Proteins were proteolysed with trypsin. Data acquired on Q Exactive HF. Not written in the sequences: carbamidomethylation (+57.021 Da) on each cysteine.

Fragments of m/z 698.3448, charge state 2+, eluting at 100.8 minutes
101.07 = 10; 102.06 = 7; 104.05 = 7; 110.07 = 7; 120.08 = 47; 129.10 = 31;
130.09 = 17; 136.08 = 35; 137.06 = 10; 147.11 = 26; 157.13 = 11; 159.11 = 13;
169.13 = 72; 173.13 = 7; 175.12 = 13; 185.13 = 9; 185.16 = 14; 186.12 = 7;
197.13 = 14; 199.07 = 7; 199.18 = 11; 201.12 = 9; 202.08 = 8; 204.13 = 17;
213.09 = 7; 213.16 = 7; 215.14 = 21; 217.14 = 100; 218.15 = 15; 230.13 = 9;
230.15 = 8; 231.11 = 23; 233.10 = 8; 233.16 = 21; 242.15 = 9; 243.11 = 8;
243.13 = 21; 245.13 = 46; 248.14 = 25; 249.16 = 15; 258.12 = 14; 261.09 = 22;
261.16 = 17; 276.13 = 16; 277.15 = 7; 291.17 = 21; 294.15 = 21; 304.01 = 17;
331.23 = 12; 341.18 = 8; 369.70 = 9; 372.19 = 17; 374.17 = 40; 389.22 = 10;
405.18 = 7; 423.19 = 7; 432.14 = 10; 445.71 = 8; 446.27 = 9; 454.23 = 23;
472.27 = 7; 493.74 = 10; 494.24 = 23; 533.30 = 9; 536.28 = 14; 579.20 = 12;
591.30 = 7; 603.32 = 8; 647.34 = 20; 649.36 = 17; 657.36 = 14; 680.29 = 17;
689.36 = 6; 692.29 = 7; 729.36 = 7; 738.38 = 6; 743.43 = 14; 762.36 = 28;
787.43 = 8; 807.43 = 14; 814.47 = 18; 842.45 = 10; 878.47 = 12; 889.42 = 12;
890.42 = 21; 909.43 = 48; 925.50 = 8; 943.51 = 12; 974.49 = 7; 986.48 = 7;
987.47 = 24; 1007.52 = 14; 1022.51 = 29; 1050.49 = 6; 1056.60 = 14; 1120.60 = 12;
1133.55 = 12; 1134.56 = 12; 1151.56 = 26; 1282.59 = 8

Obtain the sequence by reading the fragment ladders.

Precursor: m/z 698.3448; charge: 2+; neutral mass: 1394.675 Da.

y ladder (C-terminus first), start = water + proton (19.018):
y1 147.11: +128.09 = K
y2 218.15: +71.04 = A
y3 331.23: +113.08 = L/I
y5 533.30: +202.07 = possibly A + M, or D + S (order not shown)
y6 647.34: +114.04 = N
y7 762.36: +115.02 = D
y8 909.43: +147.07 = F
y9 1022.51: +113.08 = L/I
y10 1151.56: +129.05 = E
y11 1282.59: +131.03 = M
Going from the last y ion to the whole peptide (MH+): 113.09 = L/I

b ladder from the N-terminus, baseline proton = 1.007:
b2 245.13: +244.12 = possibly F + P, or L/I + M (order not shown)
b3 374.17: +129.04 = E

Together the steps give LMELFDN[gap 202.07]LAK, with each open stretch written as its mass. Read L as L or I.

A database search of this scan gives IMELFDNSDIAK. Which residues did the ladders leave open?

The gap of 202.07 is SD, calculated 202.059.
Its calculated mass is 1394.675 Da, and the precursor gives 1394.675.

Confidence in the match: very strong
Fragment matches:
| m/z | ion |
|---|---|
| 102.06 | immonium E |
| 104.05 | immonium M |
| 120.08 | immonium F |
| 129.10 | y1-H2O |
| 130.09 | y1-NH3 |
| 147.11 | y1 |
| 201.12 | y2-NH3 |
| 217.14 | a2 |
| 218.15 | y2 |
| 245.13 | b2 |
| 331.23 | y3 |
| 374.17 | b3 |
| 432.14 | int DNSD |
| 533.30 | y5 |
| 647.34 | y6 |
| 762.36 | y7 |
| 909.43 | y8 |
| 1022.51 | y9 |
| 1133.55 | y10-H2O |
| 1134.56 | y10-H2O iso1 |
| 1151.56 | y10 |
| 1282.59 | y11 |